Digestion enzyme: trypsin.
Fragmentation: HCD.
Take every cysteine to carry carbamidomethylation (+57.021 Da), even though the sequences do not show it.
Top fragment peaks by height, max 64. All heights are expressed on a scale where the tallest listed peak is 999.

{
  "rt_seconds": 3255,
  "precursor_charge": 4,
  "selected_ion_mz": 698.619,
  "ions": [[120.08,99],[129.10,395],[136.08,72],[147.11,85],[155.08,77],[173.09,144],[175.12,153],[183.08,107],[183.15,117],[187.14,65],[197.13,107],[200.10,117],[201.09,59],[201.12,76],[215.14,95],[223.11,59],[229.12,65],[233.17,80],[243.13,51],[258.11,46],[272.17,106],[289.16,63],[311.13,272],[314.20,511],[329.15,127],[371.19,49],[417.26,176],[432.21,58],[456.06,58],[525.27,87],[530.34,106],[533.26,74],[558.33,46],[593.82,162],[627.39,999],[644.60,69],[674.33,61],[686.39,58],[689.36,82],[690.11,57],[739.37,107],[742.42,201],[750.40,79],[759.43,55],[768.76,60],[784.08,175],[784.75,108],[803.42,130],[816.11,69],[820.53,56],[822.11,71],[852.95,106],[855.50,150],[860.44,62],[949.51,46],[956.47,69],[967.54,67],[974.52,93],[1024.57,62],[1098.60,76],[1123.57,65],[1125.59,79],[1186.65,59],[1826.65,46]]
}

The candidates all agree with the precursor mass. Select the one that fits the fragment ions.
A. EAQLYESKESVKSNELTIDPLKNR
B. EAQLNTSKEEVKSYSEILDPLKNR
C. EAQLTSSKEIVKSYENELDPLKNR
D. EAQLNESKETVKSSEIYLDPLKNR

EAQLTSSKEIVKSYENELDPLKNR (C). Number of matched b and y ions: 11 for A, 12 for B, 18 for C and 11 for D.

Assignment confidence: very strong
Peak labels:
mz,ion
175.12,y1
289.16,y2
417.26,y3
530.34,y4
627.39,y5
314.20,y5^2+
742.42,y6
855.50,y7
1098.60,y9
739.37,y12^2+
803.42,y13^2+
852.95,y14^2+
750.40,y19^3+
784.08,y20^3+
201.09,b2
329.15,b3
1186.65,b11
593.82,b11^2+
967.54,y8-17
183.08,b2-18
311.13,b3-18
525.27,b5-18
956.47,b9-18
173.09,a2
187.14,int(LT-28)
197.13,int(LT-18)
200.10,int(AQ)
201.12,int(LD-28)
215.14,int(LT)
229.12,int(LD)
243.13,int(EI)
432.21,int(SSKE)
136.08,Y immonium